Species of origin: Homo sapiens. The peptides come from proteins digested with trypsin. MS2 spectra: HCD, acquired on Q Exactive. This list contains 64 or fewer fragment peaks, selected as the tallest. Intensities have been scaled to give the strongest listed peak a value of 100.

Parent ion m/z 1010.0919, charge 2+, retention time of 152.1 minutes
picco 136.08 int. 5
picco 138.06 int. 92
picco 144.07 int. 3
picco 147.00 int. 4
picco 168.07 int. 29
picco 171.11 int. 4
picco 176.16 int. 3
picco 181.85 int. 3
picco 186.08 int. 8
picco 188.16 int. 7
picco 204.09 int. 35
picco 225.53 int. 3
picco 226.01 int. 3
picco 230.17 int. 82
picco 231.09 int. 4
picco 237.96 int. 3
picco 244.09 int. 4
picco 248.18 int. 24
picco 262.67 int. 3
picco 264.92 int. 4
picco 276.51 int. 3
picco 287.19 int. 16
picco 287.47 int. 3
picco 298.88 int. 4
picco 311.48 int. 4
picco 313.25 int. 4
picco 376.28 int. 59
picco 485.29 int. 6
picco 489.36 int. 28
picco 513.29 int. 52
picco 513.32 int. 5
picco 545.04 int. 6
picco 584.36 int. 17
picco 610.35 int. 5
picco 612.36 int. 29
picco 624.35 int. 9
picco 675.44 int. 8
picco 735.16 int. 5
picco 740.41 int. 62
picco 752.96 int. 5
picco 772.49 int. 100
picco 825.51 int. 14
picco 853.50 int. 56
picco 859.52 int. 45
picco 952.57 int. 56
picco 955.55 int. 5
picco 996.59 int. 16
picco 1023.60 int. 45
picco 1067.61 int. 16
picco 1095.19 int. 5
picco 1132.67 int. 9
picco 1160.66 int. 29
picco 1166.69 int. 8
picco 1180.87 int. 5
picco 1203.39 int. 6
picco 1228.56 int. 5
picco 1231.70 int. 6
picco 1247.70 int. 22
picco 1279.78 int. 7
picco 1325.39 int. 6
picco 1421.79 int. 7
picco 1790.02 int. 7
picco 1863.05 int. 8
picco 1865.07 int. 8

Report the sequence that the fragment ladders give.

The precursor is at m/z 1010.0919, its charge is 2+, and its neutral mass is 2018.169 Da.

y ions, from the C-terminus, starting at water plus a proton (19.018):
y1 376.28: +357.26 = K(+229.16)
y2 489.36: +113.08 = L/I
y3 675.44: +186.08 = W
y4 772.49: +97.05 = P
y5 859.52: +87.03 = S
y6 996.59: +137.07 = H
y7 1067.61: +71.02 = A
y8 1166.69: +99.08 = V
y9 1279.78: +113.09 = L/I
Whole peptide (MH+) minus the last y ion: 739.40 = a gap of unknown composition

b series, N-terminal residue first, counted from a proton (1.007):
b1 287.19: +286.18 = G with the terminal +229.16
b3 513.29: +226.10 = a gap consistent with E + P
b4 612.36: +99.07 = V
b5 740.41: +128.05 = Q
b6 853.50: +113.09 = L/I
b7 952.57: +99.07 = V
b8 1023.60: +71.03 = A
b9 1160.66: +137.06 = H
b10 1247.70: +87.04 = S

Together the steps give [TMT6plex]-G(226.10 Da)VQLVAHSPWLK[TMT6plex], with each open stretch written as its mass. Leu and Ile weigh the same, so both are written L.

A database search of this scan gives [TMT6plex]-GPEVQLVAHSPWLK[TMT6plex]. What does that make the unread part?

PE accounts for the 226.10 gap (calc. 226.095).
Peptide mass: 2018.172 Da (calculated).

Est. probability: 0.99
Ion assignments:
772.49  y4
230.17  cleaved tag
740.41  b5
376.28  y1
853.50  b6
952.57  b7
513.29  b3
1023.60  b8
859.52  y5
1160.66  b9
612.36  b4
489.36  y2
1247.70  b10
584.36  a4
287.19  b1
1067.61  y7
996.59  y6
825.51  a6
624.35  b10^2
1132.67  a9
675.44  y3
1166.69  y8
1279.78  y9
485.29  a3